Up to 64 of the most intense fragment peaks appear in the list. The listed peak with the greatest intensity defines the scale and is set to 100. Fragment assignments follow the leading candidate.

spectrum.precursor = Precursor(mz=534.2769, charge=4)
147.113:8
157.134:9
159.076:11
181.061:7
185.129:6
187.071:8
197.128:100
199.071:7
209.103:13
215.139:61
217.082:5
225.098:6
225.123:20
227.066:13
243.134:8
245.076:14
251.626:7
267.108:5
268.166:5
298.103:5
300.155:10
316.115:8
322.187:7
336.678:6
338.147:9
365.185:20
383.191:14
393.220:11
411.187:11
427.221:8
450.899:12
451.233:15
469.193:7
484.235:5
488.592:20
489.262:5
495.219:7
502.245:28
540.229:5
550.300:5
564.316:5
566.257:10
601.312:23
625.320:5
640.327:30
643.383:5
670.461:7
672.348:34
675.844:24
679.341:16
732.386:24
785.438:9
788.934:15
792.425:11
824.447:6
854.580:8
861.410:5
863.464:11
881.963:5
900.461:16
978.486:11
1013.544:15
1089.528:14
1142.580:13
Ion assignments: y1 (147.113), internal AL-CO (157.134), internal DA-CO (159.076), internal AL (185.129), internal DA (187.071), internal AH (209.103), a2 (215.139), internal ED-CO (217.082), internal HS (225.098), b2-H2O (225.123), internal ED-H2O (227.066), b2 (243.134), internal ED (245.076), y4++ (251.626), internal HE (267.108), internal EDA-H2O (298.103), internal DAL (300.155), internal EDA (316.115), internal LAH (322.187), y6++ (336.678), internal AHE (338.147), y3 (365.185), y7++ (393.220), y11+++ (427.221), y12+++ (450.899), internal LAHE (451.233), b4-H2O (469.193), y4-H2O (484.235), y13+++ (488.592), internal HEID (495.219), y4 (502.245), b5-H2O (540.229), y5 (601.312), y11++ (640.327), y6 (672.348), y12++ (675.844), y13++ (732.386), y7 (785.438), y14++ (788.934), y15++ (824.447), y16++ (881.963), y8 (900.461), y9 (1013.544), y10 (1142.580)
Sequence: EIEDALLAHEIDIAVHSMK [99%]
Modifications: none
Monoisotopic mass: 2133.0776 Da
Mass error: +0.4 ppm
Cleavages seen: 16 of 18
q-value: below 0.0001
Protein match: Porphobilinogen deaminase (hemC, A1B853)
Location: 72-90
Taxon: Paracoccus denitrificans
Measured neutral mass: 2133.078 Da
Order not shown by the fragments: E1-I2, S17-M18

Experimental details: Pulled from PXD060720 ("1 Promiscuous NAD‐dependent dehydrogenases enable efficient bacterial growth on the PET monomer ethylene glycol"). The sample was prepared from Paracoccus denitrificans SD1. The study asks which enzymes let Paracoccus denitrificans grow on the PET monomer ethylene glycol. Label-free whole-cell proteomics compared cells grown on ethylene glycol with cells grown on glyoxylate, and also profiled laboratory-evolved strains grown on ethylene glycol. Digestion of the proteins employed trypsin. Setup: Orbitrap Exploris 480, HCD.